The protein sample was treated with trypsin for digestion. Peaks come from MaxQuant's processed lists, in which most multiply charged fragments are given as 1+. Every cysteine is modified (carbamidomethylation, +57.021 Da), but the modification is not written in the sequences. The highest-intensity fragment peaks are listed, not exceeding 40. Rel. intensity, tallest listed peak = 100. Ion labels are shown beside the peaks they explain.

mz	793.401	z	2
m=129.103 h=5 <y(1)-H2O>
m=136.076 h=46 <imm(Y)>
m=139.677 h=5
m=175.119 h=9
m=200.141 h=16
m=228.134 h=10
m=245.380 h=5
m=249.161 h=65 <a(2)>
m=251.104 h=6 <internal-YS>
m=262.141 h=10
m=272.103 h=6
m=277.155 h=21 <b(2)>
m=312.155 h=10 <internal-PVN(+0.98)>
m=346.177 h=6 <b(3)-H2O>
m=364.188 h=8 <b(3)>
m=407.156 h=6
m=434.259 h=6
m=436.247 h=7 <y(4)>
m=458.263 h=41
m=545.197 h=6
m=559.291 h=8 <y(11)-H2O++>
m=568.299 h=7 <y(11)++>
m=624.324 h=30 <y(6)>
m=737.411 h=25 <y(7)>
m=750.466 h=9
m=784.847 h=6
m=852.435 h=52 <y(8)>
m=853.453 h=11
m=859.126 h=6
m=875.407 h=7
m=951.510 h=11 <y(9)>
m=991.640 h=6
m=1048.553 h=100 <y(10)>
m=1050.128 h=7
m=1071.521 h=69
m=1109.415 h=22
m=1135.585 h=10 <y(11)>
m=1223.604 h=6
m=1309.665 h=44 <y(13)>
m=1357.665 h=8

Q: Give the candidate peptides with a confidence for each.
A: IYSSSPVN(+0.98)LTSTSTK (prob. 99%)

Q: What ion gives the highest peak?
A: The identity of the m/z 1048.553 peak is y(10): the last 10 residues (PVNLTSTSTK), charge 1+.

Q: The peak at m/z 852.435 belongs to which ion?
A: The peak at m/z 852.435 is the ion y(8), which here means the last 8 residues (NLTSTSTK), charge 1+.